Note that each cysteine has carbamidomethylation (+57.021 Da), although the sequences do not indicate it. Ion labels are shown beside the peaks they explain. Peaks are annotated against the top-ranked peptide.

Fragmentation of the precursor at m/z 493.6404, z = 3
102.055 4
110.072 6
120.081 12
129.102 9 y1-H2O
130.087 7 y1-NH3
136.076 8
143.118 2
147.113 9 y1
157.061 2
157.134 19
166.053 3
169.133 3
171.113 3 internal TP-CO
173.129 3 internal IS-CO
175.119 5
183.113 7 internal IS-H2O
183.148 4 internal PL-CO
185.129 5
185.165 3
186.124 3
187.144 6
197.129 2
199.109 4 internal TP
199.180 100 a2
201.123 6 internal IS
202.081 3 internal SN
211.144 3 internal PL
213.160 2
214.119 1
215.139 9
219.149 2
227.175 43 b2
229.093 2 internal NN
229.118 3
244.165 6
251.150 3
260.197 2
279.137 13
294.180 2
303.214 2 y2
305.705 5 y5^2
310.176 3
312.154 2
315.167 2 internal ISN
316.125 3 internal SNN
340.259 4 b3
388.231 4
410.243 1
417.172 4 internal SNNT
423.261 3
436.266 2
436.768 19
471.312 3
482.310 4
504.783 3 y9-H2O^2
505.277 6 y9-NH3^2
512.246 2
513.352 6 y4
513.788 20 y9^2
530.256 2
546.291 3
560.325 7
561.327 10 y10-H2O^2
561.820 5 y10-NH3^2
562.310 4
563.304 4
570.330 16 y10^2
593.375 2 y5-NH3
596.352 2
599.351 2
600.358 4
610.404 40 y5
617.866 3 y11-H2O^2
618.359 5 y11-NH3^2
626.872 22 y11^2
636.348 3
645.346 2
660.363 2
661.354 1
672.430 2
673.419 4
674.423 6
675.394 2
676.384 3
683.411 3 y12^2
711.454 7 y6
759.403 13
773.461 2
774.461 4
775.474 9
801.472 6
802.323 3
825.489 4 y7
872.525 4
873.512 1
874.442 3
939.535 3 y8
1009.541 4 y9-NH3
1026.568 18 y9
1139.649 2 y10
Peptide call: LIIISNNTPPLRK (confidence 99%)
Molecular formula: C67H119N19O18 | Calculated mass: 1477.8980 Da | Error: +0.9 ppm | Matched intensity: 60% | Backbone bonds with an ion: 11 of 12 | From protein: Large ribosomal subunit protein eL30 (PSYICH_LOCUS120, A0A9P0G3Q3) | Precursor neutral mass: 1477.899 Da | Order not fixed by the main ion series: P10-L11

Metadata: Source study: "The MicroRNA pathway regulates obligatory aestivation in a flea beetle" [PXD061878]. The sample originates from Psylliodes chrysocephalus. Experimental condition: material: whole body, adult females (pool of 4). Digestion of the proteins employed trypsin. Setup: Q Exactive, HCD.